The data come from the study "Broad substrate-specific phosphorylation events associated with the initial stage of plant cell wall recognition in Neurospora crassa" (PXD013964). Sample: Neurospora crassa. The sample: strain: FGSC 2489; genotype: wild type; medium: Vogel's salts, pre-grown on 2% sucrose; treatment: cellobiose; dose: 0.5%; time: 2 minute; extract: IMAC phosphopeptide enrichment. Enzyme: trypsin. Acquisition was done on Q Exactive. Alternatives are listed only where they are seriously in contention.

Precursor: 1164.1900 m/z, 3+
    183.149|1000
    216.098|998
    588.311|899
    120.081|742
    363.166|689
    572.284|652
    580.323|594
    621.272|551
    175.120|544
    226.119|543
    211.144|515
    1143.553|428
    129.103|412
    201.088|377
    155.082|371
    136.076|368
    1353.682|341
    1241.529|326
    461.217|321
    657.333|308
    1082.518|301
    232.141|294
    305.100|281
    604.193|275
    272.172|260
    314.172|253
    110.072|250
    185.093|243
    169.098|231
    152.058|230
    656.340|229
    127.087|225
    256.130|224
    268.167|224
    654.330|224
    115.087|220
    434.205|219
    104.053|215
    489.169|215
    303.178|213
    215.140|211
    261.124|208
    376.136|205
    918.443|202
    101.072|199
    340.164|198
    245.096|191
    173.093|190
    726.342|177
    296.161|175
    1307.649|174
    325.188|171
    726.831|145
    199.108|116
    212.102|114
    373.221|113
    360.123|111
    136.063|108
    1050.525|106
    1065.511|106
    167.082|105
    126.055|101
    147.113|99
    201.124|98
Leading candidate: SQFAPM[+15.9949]DEDFVDTTATGPLPLPQNFS[+79.9663]PTSAGR (confidence 90%)
Chemical formula: C149H225N38O55PS; Calculated mass: 3489.5436 Da; Matched intensity: 65%; Backbone bonds with an ion: 9 of 31; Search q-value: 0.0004; Protein's organism: Neurospora crassa; Observed mass: 3489.548 Da; Order not shown by the fragments: S1-Q2, P5-L19, P20-L21, P22-S26, P27-S29
Annotated peaks:
- y1, 175.12
- y2, 232.14
- y3, 303.18
- y6, 588.31
- y11, 1241.53
- y11 2+, 621.27
- y13 2+, 726.34
- b2, 216.10
- b3, 363.17
- b4, 434.21
- y7-H3PO4, 657.33
- y9-H3PO4, 918.44
- y11-H3PO4, 1143.55
- y11-H3PO4 2+, 572.28
- y13-H3PO4, 1353.68
- internal-GP-CO, 127.09
- internal-GP, 155.08
- internal-AP, 169.10
- internal-TA, 173.09
- internal-PL-CO, 183.15
- internal-PT, 199.11
- internal-PL, 211.14
- internal-PQ, 226.12
- internal-PM[+15.9949], 245.10
- internal-TGP, 256.13
- internal-GPL, 268.17
- internal-PQN, 340.16
- internal-PM[+15.9949]D, 360.12
- internal-PM[+15.9949]DE, 489.17
- internal-PM[+15.9949]DED, 604.19
- immonium Q, 101.07
- immonium M, 104.05
- immonium F, 120.08